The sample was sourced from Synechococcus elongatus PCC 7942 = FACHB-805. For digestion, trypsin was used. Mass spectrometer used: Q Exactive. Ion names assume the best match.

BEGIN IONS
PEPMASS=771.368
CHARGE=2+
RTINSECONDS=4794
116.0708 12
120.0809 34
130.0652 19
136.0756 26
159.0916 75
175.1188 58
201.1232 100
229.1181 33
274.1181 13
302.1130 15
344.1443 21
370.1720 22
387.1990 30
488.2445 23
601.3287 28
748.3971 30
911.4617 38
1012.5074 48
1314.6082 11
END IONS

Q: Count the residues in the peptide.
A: 12 amino acid residues.

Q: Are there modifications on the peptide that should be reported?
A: No, none to report.

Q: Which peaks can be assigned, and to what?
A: 201.1232 a2; 159.0916 imm W; 175.1188 y1; 1012.5074 y8; 911.4617 y7; 120.0809 imm F; 229.1181 b2; 748.3971 y6; 387.1990 y3; 601.3287 y5; 136.0756 imm Y; 488.2445 y4; 370.1720 y3-17; 344.1443 b3; 302.1130 DW internal; 274.1181 DW-28 internal

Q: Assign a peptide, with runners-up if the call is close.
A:
  DIDWTYFLTPDR, very high

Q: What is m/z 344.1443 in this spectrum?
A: Identity of m/z 344.1443: b3 - the first 3 residues (DID), charge 1+.

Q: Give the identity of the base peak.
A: The signal at m/z 201.1232 corresponds to a2, namely the first 2 residues (DI), charge 1+, minus CO.

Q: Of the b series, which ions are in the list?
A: b2 and b3.

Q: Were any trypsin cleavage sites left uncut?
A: No site was missed.